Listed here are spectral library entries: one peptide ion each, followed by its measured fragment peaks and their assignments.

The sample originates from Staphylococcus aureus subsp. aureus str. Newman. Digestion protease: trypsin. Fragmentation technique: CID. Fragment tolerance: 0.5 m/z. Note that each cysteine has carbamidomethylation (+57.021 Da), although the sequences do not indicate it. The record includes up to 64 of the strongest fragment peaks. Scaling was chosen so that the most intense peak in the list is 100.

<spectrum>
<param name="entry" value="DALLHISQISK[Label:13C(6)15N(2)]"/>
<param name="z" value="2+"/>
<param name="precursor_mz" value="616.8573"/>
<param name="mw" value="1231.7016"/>
<mz>820.53 683.44 607.64 570.36 559.34 933.55 467.29 663.37 523.80 550.32 745.57 991.62 410.70 300.10 599.39 608.34 598.45 668.18 817.20 242.13 693.60 522.32 962.62 605.07 878.60 819.62 658.01 821.62 750.48 846.63 584.75 255.12 1078.72 716.52 413.15 736.69 635.56 271.94 682.64 802.60 594.25 778.57 569.38 818.46 1060.51 589.34 355.19 187.09 251.16 600.32 963.60 505.36 692.46 809.72 571.41 669.22 687.05 664.53 583.48 744.57 544.03 702.57 405.25 597.23</mz>
<rel_int>100.0 48.9 42.1 41.5 37.9 31.0 28.2 28.1 27.1 26.3 23.3 22.1 19.7 19.0 17.5 16.5 15.7 13.1 10.4 10.4 9.2 9.1 9.0 8.9 8.8 8.8 8.3 8.0 7.0 6.7 6.6 6.3 6.2 6.0 5.9 5.8 5.7 5.7 5.6 5.6 5.4 5.2 5.2 5.1 4.9 4.9 4.8 4.8 4.7 4.6 4.6 4.6 4.4 4.3 4.3 4.3 4.3 4.2 4.2 4.1 4.1 4.1 4.1 4.0</rel_int>
<label>"y7" "y6" "p-H2O(2+)" "y5" "y10(2+)" "y8" "y8(2+)" "b6" "y9(2+)" "b5" "" "b9" "y7(2+)" "b3" "" "" "" "" "" "y2" "" "a5" "" "" "b8" "" "" "y7 isotope" "b7" "" "" "" "b10" "" "b4" "" "" "" "" "" "" "" "" "" "b10-H2O" "" "y3" "b2" "" "" "" "" "" "" "y5 isotope" "" "" "b6 isotope" "" "" "" "" "" ""</label>
</spectrum>
Match confidence: firm, 99%

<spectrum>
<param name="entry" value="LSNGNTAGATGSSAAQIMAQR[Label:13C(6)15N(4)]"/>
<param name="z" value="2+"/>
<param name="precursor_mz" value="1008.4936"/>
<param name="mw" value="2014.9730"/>
<mz>1358.82 1230.85 1129.74 990.79 1429.94 515.30 628.44 1301.86 985.73 756.48 827.50 1072.61 898.67 384.33 899.56 908.61 769.46 1530.98 641.36 1501.83 1340.86 1614.91 851.59 1484.00 869.52 842.79 525.63 982.26 768.75 981.48 1484.99 978.65 956.92 887.54 514.34 1071.70 1632.72 1189.72 1225.98 984.57 751.46 1031.70 755.64 640.56 834.42 1229.80 1212.85 623.50 1141.18 658.46 939.37 972.73 1429.14 1832.09 926.68 991.67 1128.66 1530.13 1214.12 882.61 1265.74 1410.26 808.60 927.57</mz>
<rel_int>100.0 77.2 73.8 59.9 44.5 43.9 32.3 29.7 28.9 27.8 22.5 21.3 20.9 18.8 16.5 16.0 15.0 14.3 12.6 12.5 11.9 11.9 11.6 11.5 11.3 10.0 9.6 9.4 8.8 8.2 8.1 7.9 7.9 7.8 7.7 7.6 7.5 7.5 7.4 7.2 6.8 6.8 6.7 6.7 6.4 6.3 6.2 6.2 6.1 6.0 6.0 5.9 5.7 5.6 5.6 5.5 5.3 5.3 5.2 5.2 5.2 5.1 5.1 5.1</rel_int>
<label>"y14" "y12" "y11" "" "y15" "y4" "y5" "y13" "y9" "y6" "y7" "y10" "y8" "y3" "" "y19(2+)" "b9-NH3" "y16" "b7-NH3" "b17" "y14-H2O" "b18-H2O" "y18(2+)" "b17-H2O" "b10-H2O" "y18-H2O(2+)" "" "" "b9-H2O" "" "b17-H2O isotope" "" "" "b10" "" "" "b18" "b14" "" "" "" "b12" "" "b7-H2O" "" "" "y12-H2O" "" "" "b7" "" "" "" "b20" "b11-H2O" "" "" "" "" "" "" "" "" ""</label>
</spectrum>
Match confidence: firm, 99%

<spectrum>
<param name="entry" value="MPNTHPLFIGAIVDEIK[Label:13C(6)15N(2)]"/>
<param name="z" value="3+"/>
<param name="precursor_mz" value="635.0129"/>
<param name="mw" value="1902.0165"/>
<mz>886.72 852.59 611.44 512.42 469.88 724.52 581.43 838.23 795.36 591.55 590.52 526.47 382.33 853.58 1112.72 938.52 965.71 455.83 818.70 851.82 661.86 524.99 460.96 554.76 626.08 683.49 791.53 617.36 796.67 662.53 920.63 396.08 723.69 725.54 655.36 618.79 546.05 846.73 1113.77 517.05 753.82 808.36 684.40 939.53 472.20 610.67 612.54 743.62 658.85 875.09 518.01 536.46 770.99 807.49 966.72 589.73 733.52 1051.65 609.52 520.13 396.89 619.72 576.29 555.38</mz>
<rel_int>100.0 82.9 36.1 35.8 30.3 26.1 26.1 24.3 23.5 22.8 21.5 20.4 20.4 19.9 17.6 17.1 15.9 13.4 13.1 11.3 11.2 11.2 10.9 10.9 10.6 10.5 9.4 9.0 9.0 8.7 8.6 8.2 8.0 7.6 7.2 6.8 6.8 6.8 6.6 6.6 6.6 6.3 6.2 6.1 6.0 5.9 5.9 5.8 5.7 5.7 5.7 5.6 5.6 5.5 5.2 5.1 5.0 5.0 5.0 4.9 4.9 4.8 4.7 4.7</rel_int>
<label>"y16(2+)" "y8" "y5" "y4" "b8(2+)" "y6" "b5 or b11-H2O(2+)" "y15(2+)" "" "y16(3+)" "b11(2+)" "b9(2+)" "" "y8 isotope" "y10" "b8" "y9" "" "b15(2+)" "" "y12(2+)" "" "b8-H2O(2+)" "b10(2+)" "" "" "b7" "" "" "" "" "" "" "y6 isotope" "" "" "" "" "y10 isotope" "" "" "" "" "b8 isotope" "" "" "y5 isotope" "" "" "b16(2+)" "" "" "" "" "y9 isotope" "" "" "b9" "" "" "" "" "" ""</label>
</spectrum>
Match confidence: firm, 99%